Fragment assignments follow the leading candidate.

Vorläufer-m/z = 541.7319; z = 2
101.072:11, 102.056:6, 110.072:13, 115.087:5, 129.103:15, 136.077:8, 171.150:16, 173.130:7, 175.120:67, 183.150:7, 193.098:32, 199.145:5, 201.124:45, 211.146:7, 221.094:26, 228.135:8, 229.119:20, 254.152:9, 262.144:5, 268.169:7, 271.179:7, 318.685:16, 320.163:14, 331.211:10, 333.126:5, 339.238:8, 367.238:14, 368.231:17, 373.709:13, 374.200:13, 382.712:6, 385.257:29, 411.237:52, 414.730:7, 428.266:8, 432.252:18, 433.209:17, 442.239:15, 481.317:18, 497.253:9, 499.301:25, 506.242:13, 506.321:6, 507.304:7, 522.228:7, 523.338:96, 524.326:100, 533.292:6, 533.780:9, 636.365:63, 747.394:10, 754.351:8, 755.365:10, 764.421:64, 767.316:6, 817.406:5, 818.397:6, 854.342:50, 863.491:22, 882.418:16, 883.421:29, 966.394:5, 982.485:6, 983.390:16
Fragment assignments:
262.144,y2+
522.228,y4+
767.316,y6+
854.342,y7+
983.390,y8+
229.119,b2+
129.103,y1-H2O+
201.124,a2+
102.056,imm. E
Top candidate: VESMNMEDK [fairly high]
Chemical formula: C42H71N11O18S2
Cleavages seen: 5 of 8
From protein: Transcription termination/antitermination protein NusG (nusG, A0A8S0W1Y4)
Position in protein: 26-34
Taxon: Acididesulfobacillus acetoxydans
Measured neutral mass: 1081.449 Da
Order not fixed by the main ion series: M4-N5, M6-E7, D8-K9
Looks chimeric with: GYVQHNPLR/2 at m/z 542.29, with y1+ 175.120, b2+ 221.094, b3+ 320.163, y3+ 385.257, y4+ 499.301, y5+ 636.365, y6+ 764.421, y7+ 863.491

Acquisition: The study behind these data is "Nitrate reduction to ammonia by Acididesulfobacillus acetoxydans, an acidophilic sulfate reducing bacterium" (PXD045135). The sample is from Acididesulfobacillus acetoxydans. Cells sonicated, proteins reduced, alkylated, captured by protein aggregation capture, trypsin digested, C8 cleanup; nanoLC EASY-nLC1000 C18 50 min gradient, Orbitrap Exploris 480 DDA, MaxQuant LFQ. Sample conditions: strain: DSM 29876; material: cells; medium: anoxic basal medium with glycerol and yeast extract; time: mid-exponential phase; treatment: nitrate as electron acceptor (20 mM nitrate). Proteins were proteolysed with trypsin. Spectra were acquired by HCD fragmentation; the instrument was Orbitrap Exploris 480.